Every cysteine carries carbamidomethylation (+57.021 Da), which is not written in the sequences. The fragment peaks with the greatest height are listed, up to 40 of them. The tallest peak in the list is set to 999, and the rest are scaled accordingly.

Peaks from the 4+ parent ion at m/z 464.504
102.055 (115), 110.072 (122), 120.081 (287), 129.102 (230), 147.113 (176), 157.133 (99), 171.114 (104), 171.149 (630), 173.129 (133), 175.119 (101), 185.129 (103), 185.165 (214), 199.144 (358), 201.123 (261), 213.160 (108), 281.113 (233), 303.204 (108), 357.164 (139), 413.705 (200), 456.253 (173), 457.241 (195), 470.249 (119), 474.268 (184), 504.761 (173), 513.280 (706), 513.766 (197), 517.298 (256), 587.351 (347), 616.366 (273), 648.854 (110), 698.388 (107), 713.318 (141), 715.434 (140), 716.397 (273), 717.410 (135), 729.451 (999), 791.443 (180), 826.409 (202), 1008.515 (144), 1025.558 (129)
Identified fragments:
147.113: y1
474.268: y4
587.351: y5
716.397: y6
713.318: b7
357.164: b7(2+)
826.409: b8
413.705: b8(2+)
470.249: b9(2+)
513.766: b10(2+)
129.102: y1-H2O
201.123: y2-NH3
456.253: y4-H2O
457.241: y4-NH3
698.388: y6-H2O
1008.515: b10-H2O
504.761: b10-H2O(2+)
102.055: immonium E
110.072: immonium H
What it could be:
1. KHSSTGDLLSLELQQAK, probability 0.99
PTMs: none
Calculated monoisotopic mass: 1853.9847 Da
Cleavages seen: 8 of 16
Measured neutral mass: 1853.987 Da

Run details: Experimental condition: run type: standard. These are HCD spectra. The peptides are synthetic standards.